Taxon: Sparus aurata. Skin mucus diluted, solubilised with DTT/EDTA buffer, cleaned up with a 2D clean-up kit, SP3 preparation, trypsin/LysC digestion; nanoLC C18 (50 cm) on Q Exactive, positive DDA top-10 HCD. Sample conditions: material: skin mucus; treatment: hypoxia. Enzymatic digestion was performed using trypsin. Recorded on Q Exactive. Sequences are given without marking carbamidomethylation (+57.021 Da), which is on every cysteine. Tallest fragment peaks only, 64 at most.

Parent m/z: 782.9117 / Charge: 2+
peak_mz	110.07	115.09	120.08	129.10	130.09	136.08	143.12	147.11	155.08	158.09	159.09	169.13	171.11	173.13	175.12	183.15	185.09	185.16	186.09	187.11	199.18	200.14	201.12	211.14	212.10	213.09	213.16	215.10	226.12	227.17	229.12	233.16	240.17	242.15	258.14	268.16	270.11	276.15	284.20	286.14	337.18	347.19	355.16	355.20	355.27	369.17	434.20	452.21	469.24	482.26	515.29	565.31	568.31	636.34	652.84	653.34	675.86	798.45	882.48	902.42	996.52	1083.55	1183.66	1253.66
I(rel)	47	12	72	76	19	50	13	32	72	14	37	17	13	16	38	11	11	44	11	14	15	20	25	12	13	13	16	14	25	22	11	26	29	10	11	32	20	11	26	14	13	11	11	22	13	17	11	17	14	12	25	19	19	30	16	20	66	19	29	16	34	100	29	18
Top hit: VDPGISNVFATAAFR
Match probability: 0.99
Calculated mass: 1563.8045 Da | Error: +2.7 ppm | Share of listed intensity explained: 38% | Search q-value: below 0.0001 | Source protein: Eosinophil peroxidase-like (LOC115581872, A0A671V1D3) | Species: Sparus aurata | Neutral mass: 1563.809 Da | Order not shown by the fragments: V1-D2, V8-F9, T11-F14
Explained peaks: imm(F) (120.08); y1-17 (158.09); y1 (175.12); a2 (187.11); b2 (215.10); int. GIS (258.14); int. PGI (268.16); int. DPG (270.11); int. PGIS (355.20); b4 (369.17); int. PGISN (469.24); b5 (482.26); y5 (565.31); int. PGISNV (568.31); y6 (636.34); y13^2 (675.86); y8 (882.48); y9 (996.52); y10 (1083.55); y12 (1253.66)